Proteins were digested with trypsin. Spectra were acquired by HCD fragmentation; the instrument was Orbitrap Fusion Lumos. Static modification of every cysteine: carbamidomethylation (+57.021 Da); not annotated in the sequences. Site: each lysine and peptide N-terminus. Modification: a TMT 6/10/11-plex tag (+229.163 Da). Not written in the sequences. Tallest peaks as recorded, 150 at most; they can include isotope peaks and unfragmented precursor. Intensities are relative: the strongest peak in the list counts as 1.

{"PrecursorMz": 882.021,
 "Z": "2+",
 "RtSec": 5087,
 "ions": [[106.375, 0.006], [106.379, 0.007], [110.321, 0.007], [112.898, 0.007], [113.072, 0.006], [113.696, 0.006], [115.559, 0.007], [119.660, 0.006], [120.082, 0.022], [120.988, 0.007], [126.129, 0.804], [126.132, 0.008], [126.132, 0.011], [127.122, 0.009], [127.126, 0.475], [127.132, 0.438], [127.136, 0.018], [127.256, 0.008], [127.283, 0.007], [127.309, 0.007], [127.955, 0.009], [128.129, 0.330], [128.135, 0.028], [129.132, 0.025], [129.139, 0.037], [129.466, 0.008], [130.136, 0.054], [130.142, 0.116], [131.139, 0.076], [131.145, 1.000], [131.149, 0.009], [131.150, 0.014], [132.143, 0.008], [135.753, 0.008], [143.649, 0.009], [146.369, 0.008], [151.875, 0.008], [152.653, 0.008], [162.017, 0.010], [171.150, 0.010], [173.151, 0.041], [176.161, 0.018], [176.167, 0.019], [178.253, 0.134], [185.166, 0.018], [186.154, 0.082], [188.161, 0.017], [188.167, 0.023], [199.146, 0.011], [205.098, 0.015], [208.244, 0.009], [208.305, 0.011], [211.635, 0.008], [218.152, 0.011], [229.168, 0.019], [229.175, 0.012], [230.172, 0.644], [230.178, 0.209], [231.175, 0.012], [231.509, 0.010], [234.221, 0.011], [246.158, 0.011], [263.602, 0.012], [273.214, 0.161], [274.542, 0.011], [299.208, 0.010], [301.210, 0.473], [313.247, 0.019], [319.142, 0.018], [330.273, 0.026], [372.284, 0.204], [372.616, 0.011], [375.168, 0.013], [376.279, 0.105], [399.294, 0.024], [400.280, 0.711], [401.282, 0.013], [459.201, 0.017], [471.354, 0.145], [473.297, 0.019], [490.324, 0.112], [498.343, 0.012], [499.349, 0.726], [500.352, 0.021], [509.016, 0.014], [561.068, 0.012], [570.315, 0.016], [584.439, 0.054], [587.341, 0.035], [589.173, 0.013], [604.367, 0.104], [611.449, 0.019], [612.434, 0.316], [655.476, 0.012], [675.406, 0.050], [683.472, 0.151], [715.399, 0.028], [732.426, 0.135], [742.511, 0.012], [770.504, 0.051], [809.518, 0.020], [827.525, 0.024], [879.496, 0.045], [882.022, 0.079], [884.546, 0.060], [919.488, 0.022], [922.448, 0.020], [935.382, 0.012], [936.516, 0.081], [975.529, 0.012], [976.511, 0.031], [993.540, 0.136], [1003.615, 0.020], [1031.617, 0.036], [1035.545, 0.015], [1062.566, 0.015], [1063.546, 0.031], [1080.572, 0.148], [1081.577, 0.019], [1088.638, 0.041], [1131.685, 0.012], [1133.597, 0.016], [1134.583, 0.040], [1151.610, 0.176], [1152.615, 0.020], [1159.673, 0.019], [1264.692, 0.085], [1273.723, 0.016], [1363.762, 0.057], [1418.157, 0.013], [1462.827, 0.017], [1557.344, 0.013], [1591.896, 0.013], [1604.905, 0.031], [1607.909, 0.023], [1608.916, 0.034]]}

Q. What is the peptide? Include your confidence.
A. AVVIASGGFGANNK - very high

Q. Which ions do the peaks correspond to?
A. 120.082: imm(F), 126.129: reporter, 126.132: reporter, 126.132: reporter, 127.122: reporter, 127.126: reporter, 127.132: reporter, 127.136: reporter, 128.129: reporter, 128.135: reporter, 129.132: reporter, 129.139: reporter, 130.136: reporter, 130.142: reporter, 131.139: reporter, 131.145: reporter, 131.149: reporter, 131.150: reporter, 171.150: internal-VV-CO, 199.146: internal-VV, 205.098: internal-GF, 230.172: intact tag, 231.175: intact tag 13C, 273.214: a1, 301.210: b1, 319.142: internal-GGFG, 372.284: a2, 376.279: y1, 400.280: b2, 401.282: b2 13C, 471.354: a3, 473.297: y2-NH3, 490.324: y2, 499.349: b3, 500.352: b3 13C, 584.439: a4, 587.341: y3-NH3, 604.367: y3, 612.434: b4, 655.476: a5, 675.406: y4, 683.472: b5, 715.399: y5-NH3, 732.426: y5, 742.511: a6, 770.504: b6, 809.518: b7-H2O, 827.525: b7, 879.496: y6, 882.022: precursor++, 884.546: b8, 919.488: y7-NH3, 936.516: y7, 976.511: y8-NH3, 993.540: y8, 1031.617: b9, 1062.566: y9-H2O, 1063.546: y9-NH3, 1080.572: y9, 1081.577: y9 13C, 1088.638: b10, 1131.685: a11, 1133.597: y10-H2O, 1134.583: y10-NH3, 1151.610: y10, 1152.615: y10 13C, 1159.673: b11, 1264.692: y11, 1273.723: b12, 1363.762: y12, 1462.827: y13

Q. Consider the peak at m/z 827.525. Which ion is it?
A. Ion b7 is the peak at m/z 827.525: the first 7 residues (AVVIASG), charge 1+.

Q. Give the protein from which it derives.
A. Urocanate reductase (Dhaf_3960, B8FSI5), residues 320 to 333.

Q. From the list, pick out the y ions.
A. y1, y2, y3, y4, y5, y6, y7, y8, y9, y10, y11, y12 and y13.

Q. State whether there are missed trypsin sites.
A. Count: 0.